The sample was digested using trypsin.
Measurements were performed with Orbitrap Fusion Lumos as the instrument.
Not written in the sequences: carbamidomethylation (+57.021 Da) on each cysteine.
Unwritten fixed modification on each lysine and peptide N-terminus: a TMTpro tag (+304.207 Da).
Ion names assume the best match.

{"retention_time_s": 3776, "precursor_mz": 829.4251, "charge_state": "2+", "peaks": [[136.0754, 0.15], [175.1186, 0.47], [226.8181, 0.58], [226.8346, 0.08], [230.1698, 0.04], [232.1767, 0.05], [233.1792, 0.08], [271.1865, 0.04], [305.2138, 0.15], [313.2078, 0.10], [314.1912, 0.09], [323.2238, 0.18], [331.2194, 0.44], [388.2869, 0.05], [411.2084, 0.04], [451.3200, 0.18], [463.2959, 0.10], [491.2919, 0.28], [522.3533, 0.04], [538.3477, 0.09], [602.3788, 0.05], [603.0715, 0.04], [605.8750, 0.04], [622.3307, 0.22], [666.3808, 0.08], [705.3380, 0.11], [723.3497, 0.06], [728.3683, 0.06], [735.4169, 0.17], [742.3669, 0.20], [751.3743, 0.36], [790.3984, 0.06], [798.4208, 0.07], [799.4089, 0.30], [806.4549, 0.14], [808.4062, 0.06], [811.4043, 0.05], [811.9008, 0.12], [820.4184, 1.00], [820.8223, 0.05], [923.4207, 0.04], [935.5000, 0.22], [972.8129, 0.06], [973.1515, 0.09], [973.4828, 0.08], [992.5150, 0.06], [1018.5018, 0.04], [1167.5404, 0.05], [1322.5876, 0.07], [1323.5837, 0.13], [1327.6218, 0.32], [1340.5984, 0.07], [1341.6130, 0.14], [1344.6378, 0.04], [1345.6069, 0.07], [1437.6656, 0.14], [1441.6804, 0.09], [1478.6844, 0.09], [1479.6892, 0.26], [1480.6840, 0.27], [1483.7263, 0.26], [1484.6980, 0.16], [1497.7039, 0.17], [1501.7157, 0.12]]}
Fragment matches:
175.1186 y1+ +R
331.2194 y2+ +R
723.3497 y6+
923.4207 y8+ +AE
1167.5404 y10+ +MI
491.2919 b1+ +W
622.3307 b2+ +M
735.4169 b3+ +I
806.4549 b4+ +A
935.5000 b5+ +E
992.5150 b6+ +G
1327.6218 b9+ +YGD
1483.7263 b10+ +R
742.3669 b10++
313.2078 y2-H2O+
314.1912 y2-NH3+
705.3380 y6-H2O+
1018.5018 y9-H2O+
463.2959 a1+
820.4184 precursor-H2O++
136.0754 imm(Y)
305.2138 intact tag
Peptide matches:
  WMIAEGYGDRR (confidence 0.99)
Formula: C67[13C]7H113N19[15N]2O20S; Bond coverage: 8 of 10; Measured neutral mass: 1656.836 Da; Residues whose order the peaks leave open: Y7-D9